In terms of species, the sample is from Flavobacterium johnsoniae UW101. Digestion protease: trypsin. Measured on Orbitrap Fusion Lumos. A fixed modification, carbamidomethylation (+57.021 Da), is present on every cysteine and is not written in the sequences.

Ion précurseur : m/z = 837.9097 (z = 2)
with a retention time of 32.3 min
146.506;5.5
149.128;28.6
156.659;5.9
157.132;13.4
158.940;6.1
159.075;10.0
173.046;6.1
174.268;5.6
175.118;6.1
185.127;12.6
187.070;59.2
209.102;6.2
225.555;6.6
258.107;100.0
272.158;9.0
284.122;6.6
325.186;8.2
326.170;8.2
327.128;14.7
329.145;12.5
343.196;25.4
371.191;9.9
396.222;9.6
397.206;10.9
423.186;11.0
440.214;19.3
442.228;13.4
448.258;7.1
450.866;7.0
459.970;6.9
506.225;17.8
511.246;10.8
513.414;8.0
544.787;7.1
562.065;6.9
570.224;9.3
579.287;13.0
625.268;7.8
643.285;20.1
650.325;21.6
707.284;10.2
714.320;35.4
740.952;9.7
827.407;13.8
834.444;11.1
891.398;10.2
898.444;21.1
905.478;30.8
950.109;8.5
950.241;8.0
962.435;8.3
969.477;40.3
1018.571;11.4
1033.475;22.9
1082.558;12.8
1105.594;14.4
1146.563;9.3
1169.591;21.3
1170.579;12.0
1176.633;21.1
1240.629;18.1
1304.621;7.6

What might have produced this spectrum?
GEALASIAAIAHM(+15.99)EM(+15.99)K
ID confidence: confident, 99%

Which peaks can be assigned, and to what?
mz,ion
159.075,a2
187.070,b2
258.107,b3
272.158,internal LAS
343.196,a4
371.191,b4
423.186,y3
442.228,b5
506.225,y4-CH4SO
511.246,b6-H2O
570.224,y4
643.285,y5-CH4SO
707.284,y5
714.320,y6-CH4SO
827.407,y7-CH4SO
891.398,y7
898.444,y8-CH4SO
962.435,y8
969.477,y9-CH4SO
1033.475,y9
1082.558,y10-CH4SO
1105.594,b12
1146.563,y10
1169.591,y11-CH4SO
1240.629,y12-CH4SO
1304.621,y12

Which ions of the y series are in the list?
y3, y4, y5, y7, y8, y9, y10 and y12.

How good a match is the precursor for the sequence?
The theoretical m/z is 837.9131, which gives an error of -4.1 ppm.

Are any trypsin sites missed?
Missed cleavages: none.

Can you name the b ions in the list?
b2, b3, b4, b5 and b12.